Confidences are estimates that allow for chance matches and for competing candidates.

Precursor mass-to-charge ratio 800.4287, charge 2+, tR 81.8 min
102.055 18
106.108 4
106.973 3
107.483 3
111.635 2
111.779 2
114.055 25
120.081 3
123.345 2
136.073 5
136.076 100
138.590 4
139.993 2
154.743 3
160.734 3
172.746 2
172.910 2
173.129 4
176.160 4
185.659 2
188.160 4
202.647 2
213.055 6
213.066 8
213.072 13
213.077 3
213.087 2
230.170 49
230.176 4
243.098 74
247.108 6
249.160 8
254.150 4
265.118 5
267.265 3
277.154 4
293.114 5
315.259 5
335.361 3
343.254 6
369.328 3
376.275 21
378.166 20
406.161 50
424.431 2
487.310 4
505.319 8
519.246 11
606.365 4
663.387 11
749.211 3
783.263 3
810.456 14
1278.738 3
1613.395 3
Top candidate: (ac)-AEYLASIFGTEK(tmt), probability 99%
Chemical formula: C71[13C]4H115N14[15N]O23 | Theoretical neutral mass: 1598.8395 Da | Share of listed intensity explained: 76% | Backbone bonds with an ion: 9 of 11 | Stretches of unproven order: A5-I7
Peak assignments: 102.055 (imm(E)); 114.055 (b1); 120.081 (imm(F)); 136.076 (imm(Y)); 230.170 (whole tag); 243.098 (b2); 249.160 (int YL-28); 265.118 (int EY-28); 277.154 (int YL); 293.114 (int EY); 376.275 (y1); 378.166 (a3); 406.161 (b3); 487.310 (y2-18); 505.319 (y2); 519.246 (b4); 606.365 (y3); 663.387 (y4); 810.456 (y5)

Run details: The sample originates from Drosophila melanogaster. Conditions of this sample: material: whole embryos; time: 3-5 h after egg laying (post-MZT); extract: iPOND streptavidin pull-down of EdU-labelled nascent chromatin; multiplexed conditions: EdU pulse and thymidine chase replicates. Protein cleavage by trypsin. Acquired with HCD fragmentation.